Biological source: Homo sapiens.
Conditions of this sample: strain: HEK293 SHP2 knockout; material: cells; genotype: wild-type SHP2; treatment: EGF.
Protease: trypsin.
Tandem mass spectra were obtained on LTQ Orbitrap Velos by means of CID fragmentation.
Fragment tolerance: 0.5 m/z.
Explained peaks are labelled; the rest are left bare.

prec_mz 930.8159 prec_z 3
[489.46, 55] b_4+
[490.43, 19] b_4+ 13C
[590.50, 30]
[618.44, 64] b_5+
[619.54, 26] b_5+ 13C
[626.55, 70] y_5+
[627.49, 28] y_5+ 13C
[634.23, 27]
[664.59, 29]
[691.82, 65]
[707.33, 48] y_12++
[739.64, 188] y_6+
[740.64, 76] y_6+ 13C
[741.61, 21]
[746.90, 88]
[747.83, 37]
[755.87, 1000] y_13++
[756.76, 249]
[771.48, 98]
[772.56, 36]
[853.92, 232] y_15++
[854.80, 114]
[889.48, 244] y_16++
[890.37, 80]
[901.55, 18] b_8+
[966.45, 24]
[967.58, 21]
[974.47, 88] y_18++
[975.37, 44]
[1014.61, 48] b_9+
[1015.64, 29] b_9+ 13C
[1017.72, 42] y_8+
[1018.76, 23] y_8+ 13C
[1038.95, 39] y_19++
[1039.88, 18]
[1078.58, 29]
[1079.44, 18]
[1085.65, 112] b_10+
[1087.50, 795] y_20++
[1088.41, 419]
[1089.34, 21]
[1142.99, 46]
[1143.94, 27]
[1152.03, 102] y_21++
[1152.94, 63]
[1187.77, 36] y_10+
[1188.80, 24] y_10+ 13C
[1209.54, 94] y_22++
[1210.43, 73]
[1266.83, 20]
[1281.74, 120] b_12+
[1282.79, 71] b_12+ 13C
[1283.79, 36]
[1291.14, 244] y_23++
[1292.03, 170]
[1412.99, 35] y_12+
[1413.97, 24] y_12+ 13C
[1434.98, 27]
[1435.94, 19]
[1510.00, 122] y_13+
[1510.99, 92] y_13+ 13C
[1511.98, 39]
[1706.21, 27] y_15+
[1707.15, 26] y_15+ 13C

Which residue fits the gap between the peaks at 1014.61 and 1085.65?
The gap comes to 71.04. The residue that fits is alanine (A), residue mass 71.04.

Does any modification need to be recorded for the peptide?
Modifications to report: none.

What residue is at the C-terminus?
It is lysine (K).

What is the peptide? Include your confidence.
PIYDEPEGLAPVPPQGLYDLPREPK
Confidence in the match: secure, 99%

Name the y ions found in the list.
y5, y6, y8, y10, y12, y13, y15, y16, y18, y19, y20, y21, y22 and y23.